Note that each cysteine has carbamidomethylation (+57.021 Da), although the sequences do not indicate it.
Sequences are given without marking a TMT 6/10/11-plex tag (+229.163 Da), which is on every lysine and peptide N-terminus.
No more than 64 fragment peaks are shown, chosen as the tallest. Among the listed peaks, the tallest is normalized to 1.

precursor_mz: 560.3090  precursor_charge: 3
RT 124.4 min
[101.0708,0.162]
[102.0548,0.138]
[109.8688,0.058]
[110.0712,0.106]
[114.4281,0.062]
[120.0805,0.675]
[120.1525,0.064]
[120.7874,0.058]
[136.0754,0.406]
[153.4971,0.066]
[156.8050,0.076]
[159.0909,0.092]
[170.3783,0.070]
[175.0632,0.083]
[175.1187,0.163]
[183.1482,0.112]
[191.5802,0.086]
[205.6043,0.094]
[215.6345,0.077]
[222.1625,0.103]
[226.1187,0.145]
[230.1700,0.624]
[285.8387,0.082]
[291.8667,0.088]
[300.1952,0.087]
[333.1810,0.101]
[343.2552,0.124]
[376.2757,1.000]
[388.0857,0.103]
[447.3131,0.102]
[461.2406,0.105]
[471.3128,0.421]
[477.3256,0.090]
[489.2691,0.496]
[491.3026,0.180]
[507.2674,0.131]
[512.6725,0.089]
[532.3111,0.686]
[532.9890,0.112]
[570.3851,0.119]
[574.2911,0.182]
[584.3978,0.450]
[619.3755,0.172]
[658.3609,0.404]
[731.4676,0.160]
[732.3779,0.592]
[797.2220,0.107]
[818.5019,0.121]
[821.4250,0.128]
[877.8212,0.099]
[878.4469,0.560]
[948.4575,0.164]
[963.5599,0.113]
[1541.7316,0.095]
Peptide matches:
- IQLFSEPQFQGR - 0.99
PTMs: only the fixed ones | Chemical formula: C74[13C]4H120N19[15N]O21 | Calculated mass: 1677.9041 Da | Matched intensity: 36% | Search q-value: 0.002 | Protein: Beta/gamma crystallin 'Greek key' domain-containing protein (CRYBG1, A0ABI7VWE9) | Protein's organism: Felis catus
Interpreted peaks: {"immonium Q": 101.0708, "immonium E": 102.0548, "immonium F": 120.0805, "y1": 175.1187, "intact tag": 230.1700, "b1": 343.2552, "b2": 471.3128, "y4": 507.2674, "b3": 584.3978, "b4": 731.4676, "y6": 732.3779, "b5": 818.5019, "y8": 948.4575}

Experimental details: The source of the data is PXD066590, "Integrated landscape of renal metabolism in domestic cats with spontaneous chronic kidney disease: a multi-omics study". The sample was sourced from Felis catus. The sample: material: kidney medulla. Digestion enzyme: trypsin. The instrument in this experiment was Orbitrap Fusion Lumos.